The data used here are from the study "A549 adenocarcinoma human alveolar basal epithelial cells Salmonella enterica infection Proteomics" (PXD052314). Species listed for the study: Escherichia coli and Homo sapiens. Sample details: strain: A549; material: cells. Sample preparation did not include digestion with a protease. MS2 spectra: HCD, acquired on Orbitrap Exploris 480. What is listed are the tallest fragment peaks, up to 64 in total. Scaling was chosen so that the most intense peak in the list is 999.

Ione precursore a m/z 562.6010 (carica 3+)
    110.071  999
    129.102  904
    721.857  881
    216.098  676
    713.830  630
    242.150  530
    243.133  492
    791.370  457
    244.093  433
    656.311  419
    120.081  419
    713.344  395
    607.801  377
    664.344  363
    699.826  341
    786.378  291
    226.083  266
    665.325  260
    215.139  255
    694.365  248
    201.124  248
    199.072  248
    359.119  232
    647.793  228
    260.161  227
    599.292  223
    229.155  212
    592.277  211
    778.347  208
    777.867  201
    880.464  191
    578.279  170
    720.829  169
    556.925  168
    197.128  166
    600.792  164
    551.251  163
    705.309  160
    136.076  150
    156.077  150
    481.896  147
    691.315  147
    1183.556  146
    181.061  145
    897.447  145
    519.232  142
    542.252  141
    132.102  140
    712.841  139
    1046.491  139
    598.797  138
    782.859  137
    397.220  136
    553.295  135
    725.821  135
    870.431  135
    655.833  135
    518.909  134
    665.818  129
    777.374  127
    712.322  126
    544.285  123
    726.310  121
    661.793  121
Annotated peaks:
- imm H, 110.071
- y1, 132.102
- a2, 216.098
- b2-H2O, 226.083
- y2-H2O, 242.150
- y2-NH3, 243.133
- b2, 244.093
- y2, 260.161
- b3, 359.119
- y3, 397.220
- precursor-NH3^3, 556.925
- y10-H2O^2, 598.797
- y10-NH3^2, 599.292
- y10^2, 607.801
- y11-NH3^2, 655.833
- y11^2, 664.344
- b12-NH3^2, 705.309
- y12-NH3^2, 713.344
- b12^2, 713.830
- y12^2, 721.857
- y13-H2O^2, 777.374
- y13^2, 786.378
Assignment: NEDIAKRTCEEHQL (0.99)
Modified residues: none; Theoretical neutral mass: 1684.7839 Da; Mass error: -1.6 ppm; Taxon: Homo sapiens